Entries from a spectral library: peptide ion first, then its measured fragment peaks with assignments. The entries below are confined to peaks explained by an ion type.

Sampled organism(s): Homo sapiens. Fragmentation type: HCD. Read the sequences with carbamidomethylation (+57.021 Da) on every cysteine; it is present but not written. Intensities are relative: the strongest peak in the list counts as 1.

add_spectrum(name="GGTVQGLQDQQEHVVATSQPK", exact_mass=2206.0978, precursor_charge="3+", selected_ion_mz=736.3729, mz_array=[966.532, 882.941, 829.485, 730.410, 631.342, 613.332, 560.300, 459.257, 425.214, 355.197, 354.214, 315.167, 299.171, 297.155, 287.173, 285.155, 244.165, 244.093, 228.134, 226.154, 226.120, 216.097, 201.123, 198.087, 188.103, 186.086, 183.113, 173.129, 159.076, 147.113, 141.065, 131.082, 130.086, 129.102, 110.072], intensity_array=[0.07, 0.06, 0.06, 0.38, 0.31, 0.05, 0.06, 0.15, 0.05, 0.05, 0.05, 0.14, 0.08, 0.48, 0.04, 0.05, 1.00, 0.07, 0.09, 0.29, 0.03, 0.52, 0.04, 0.74, 0.05, 0.04, 0.04, 0.08, 0.05, 0.12, 0.07, 0.02, 0.04, 0.33, 0.08], annotation=["y(9)", "y(16)^2+", "y(8)", "y(7)", "y(6)", "b(7)", "y(5)", "y(4)", "b(5)-H2O", "y(3)-NH3", "y(3)-H2O", "b(4)", "internal-QGL", "b(4)-H2O", "a(4)", "internal-VQG", "y(2)", "internal-QD", "internal-VQ", "y(2)-H2O", "internal-QP", "b(3)", "internal-TV", "b(3)-H2O", "a(3)", "internal-QG", "internal-TV-H2O", "internal-TV-CO", "internal-GT", "y(1)", "internal-GT-H2O", "internal-GT-CO", "y(1)-NH3", "y(1)-H2O", "immonium H"])
Estimated probability: 0.99

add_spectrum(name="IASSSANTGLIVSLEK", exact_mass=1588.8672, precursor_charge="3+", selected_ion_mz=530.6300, mz_array=[1055.611, 858.534, 801.509, 688.427, 575.343, 476.274, 471.293, 389.239, 300.193, 282.183, 276.157, 272.162, 258.146, 243.135, 216.098, 215.140, 201.124, 185.129, 159.078, 157.134, 147.113, 130.087, 129.103], intensity_array=[0.06, 0.42, 0.27, 0.97, 1.00, 0.73, 0.17, 0.19, 0.06, 0.07, 0.18, 0.06, 0.14, 0.16, 0.07, 0.15, 0.07, 0.44, 0.10, 0.46, 0.20, 0.12, 0.20], annotation=["y(10)-H2O", "y(8)", "y(7)", "y(6)", "y(5)", "y(4)", "y(9)-H2O^2+", "y(3)", "internal-IVS", "internal-IVS-H2O", "y(2)", "b(3)", "y(2)-H2O", "internal-LE", "internal-NT", "internal-LE-CO", "internal-SL", "b(2)", "internal-AS", "a(2)", "y(1)", "y(1)-NH3", "y(1)-H2O"])
Estimated probability: 0.90

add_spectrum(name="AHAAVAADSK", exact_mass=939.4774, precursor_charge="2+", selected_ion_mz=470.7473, mz_array=[732.387, 707.353, 661.352, 590.321, 521.280, 491.246, 450.242, 435.227, 420.208, 357.175, 351.175, 349.174, 313.184, 280.139, 258.108, 242.150, 234.144, 216.135, 209.103, 181.108, 171.113, 147.113, 143.118, 130.087, 129.102, 110.071, 101.107], intensity_array=[0.50, 0.11, 0.16, 0.09, 0.04, 0.13, 0.09, 0.25, 0.04, 0.02, 0.11, 0.08, 0.03, 0.26, 0.02, 0.06, 0.48, 0.08, 1.00, 0.22, 0.03, 0.17, 0.06, 0.11, 0.35, 0.23, 0.02], annotation=["y(8)", "b(8)", "y(7)", "y(6)", "b(6)", "y(5)", "b(5)", "y(9)^2+", "y(4)", "internal-VAAD", "b(4)", "y(3)", "internal-AAVA", "b(3)", "internal-AAD", "internal-AAV", "y(2)", "y(2)-H2O", "b(2)", "a(2)", "internal-AV", "y(1)", "internal-AV-CO", "y(1)-NH3", "y(1)-H2O", "immonium H", "immonium K"])
Estimated probability: 0.99

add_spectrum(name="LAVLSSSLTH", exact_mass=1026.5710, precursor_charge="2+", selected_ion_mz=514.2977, mz_array=[914.495, 843.461, 825.453, 744.392, 726.377, 631.308, 613.294, 544.273, 457.244, 439.230, 413.227, 375.188, 370.211, 300.191, 284.198, 257.126, 239.115, 215.140, 213.161, 201.124, 197.130, 185.165, 185.129, 173.129, 171.114, 157.134, 156.077, 143.119, 110.072], intensity_array=[0.16, 0.33, 0.06, 0.72, 0.12, 0.97, 0.10, 0.22, 0.11, 0.05, 0.06, 0.03, 0.07, 0.02, 0.51, 0.42, 0.11, 0.02, 0.14, 0.08, 0.03, 0.26, 1.00, 0.08, 0.05, 0.51, 0.50, 0.07, 0.16], annotation=["y(9)", "y(8)", "y(8)-H2O", "y(7)", "y(7)-H2O", "y(6)", "y(6)-H2O", "y(5)", "y(4)", "y(4)-H2O", "y(8)-H2O^2+", "internal-LSSS", "y(3)", "internal-VLS", "b(3)", "y(2)", "y(2)-H2O", "internal-LT", "internal-VL", "internal-LS", "internal-LT-H2O", "internal-VL-CO", "b(2)", "internal-LS-CO", "internal-AV", "a(2)", "y(1)", "internal-AV-CO", "immonium H"])
Estimated probability: 0.99

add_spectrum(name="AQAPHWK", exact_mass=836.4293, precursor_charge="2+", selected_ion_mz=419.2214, mz_array=[766.400, 749.373, 691.332, 674.306, 663.334, 638.341, 567.304, 549.294, 505.251, 492.235, 477.255, 470.253, 452.240, 421.198, 383.704, 375.192, 333.192, 324.145, 319.674, 316.163, 315.182, 306.157, 296.150, 271.140, 254.113, 253.129, 235.119, 207.124, 200.103, 183.076, 182.092, 172.108, 159.092, 147.113, 130.086, 129.102, 110.072], intensity_array=[0.01, 0.10, 0.04, 0.02, 0.02, 0.95, 0.70, 0.06, 0.07, 0.07, 0.02, 0.52, 0.07, 0.05, 0.01, 0.11, 0.43, 0.25, 0.02, 0.03, 0.04, 0.07, 0.05, 0.27, 0.04, 0.02, 0.18, 0.04, 1.00, 0.59, 0.01, 0.03, 0.04, 0.08, 0.04, 0.04, 0.04], annotation=["y(6)", "y(6)-NH3", "b(6)", "b(6)-NH3", "a(6)", "y(5)", "y(4)", "y(4)-H2O", "b(5)", "internal-APHW", "a(5)", "y(3)", "y(3)-H2O", "internal-PHW", "y(6)^2+", "y(6)-NH3^2+", "y(2)", "internal-HW", "y(5)^2+", "y(2)-NH3", "y(2)-H2O", "internal-APH", "internal-HW-CO", "b(3)", "b(3)-NH3", "b(5)^2+", "internal-PH", "internal-PH-CO", "b(2)", "b(2)-NH3", "b(2)-H2O", "a(2)", "immonium W", "y(1)", "y(1)-NH3", "y(1)-H2O", "immonium H"])
Estimated probability: 0.99

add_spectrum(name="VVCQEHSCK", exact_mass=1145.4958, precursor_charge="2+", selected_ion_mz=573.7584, mz_array=[1047.439, 948.370, 931.347, 930.358, 788.335, 771.317, 770.332, 660.280, 555.197, 531.237, 524.222, 515.217, 513.227, 474.689, 466.177, 465.684, 418.142, 394.177, 359.176, 307.145, 289.098, 267.108, 260.107, 225.099, 199.145, 171.150, 147.113, 133.044, 130.087, 129.103, 110.072, 101.072], intensity_array=[0.09, 0.77, 0.11, 0.10, 0.16, 0.11, 0.06, 0.15, 0.06, 0.19, 0.28, 0.03, 0.06, 0.57, 0.13, 0.14, 0.06, 0.20, 0.08, 0.11, 0.09, 0.05, 0.07, 0.03, 0.31, 1.00, 0.14, 0.25, 0.06, 0.13, 0.12, 0.06], annotation=["y(8)", "y(7)", "y(7)-NH3", "y(7)-H2O", "y(6)", "y(6)-NH3", "y(6)-H2O", "y(5)", "internal-CQEH", "y(4)", "y(8)^2+", "y(8)-H2O^2+", "y(4)-H2O", "y(7)^2+", "y(7)-NH3^2+", "y(7)-H2O^2+", "internal-CQE", "y(3)", "b(3)", "y(2)", "internal-CQ", "internal-EH", "internal-VC", "internal-HS", "b(2)", "a(2)", "y(1)", "immonium C(cam)", "y(1)-NH3", "y(1)-H2O", "immonium H", "immonium Q"])
Estimated probability: 0.99